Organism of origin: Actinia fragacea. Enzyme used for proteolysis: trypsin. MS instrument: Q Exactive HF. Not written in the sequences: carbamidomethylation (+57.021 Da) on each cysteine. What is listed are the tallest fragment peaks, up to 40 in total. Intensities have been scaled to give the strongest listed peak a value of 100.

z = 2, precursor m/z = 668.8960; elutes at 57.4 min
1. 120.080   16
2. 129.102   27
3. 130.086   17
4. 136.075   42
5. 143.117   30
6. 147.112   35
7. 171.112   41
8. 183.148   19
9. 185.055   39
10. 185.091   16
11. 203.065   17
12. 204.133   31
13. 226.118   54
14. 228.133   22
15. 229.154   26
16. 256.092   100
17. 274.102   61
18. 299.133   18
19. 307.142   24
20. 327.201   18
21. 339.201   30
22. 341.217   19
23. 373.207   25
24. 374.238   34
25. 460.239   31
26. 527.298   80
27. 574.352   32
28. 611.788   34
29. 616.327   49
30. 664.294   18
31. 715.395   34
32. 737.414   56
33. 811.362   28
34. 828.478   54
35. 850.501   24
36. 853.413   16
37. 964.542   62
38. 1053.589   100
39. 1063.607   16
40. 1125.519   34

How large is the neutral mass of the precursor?
Applying (m/z − 1.00728) × 2 yields 1335.777 Da.

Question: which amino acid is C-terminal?
That is lysine (K).

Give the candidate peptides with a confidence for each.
{"GLLPQLVGVSPEK": 0.99}

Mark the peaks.
147.11 -> y1 | 373.21 -> y3 | 460.24 -> y4 | 616.33 -> y6 | 715.40 -> y7 | 828.48 -> y8 | 1053.59 -> y10 | 527.30 -> y10(2+) | 171.11 -> b2 | 129.10 -> y1-18 | 130.09 -> y1-17 | 143.12 -> a2 | 339.20 -> int(LPQ) | 341.22 -> int(QLV)

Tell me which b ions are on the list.
b2.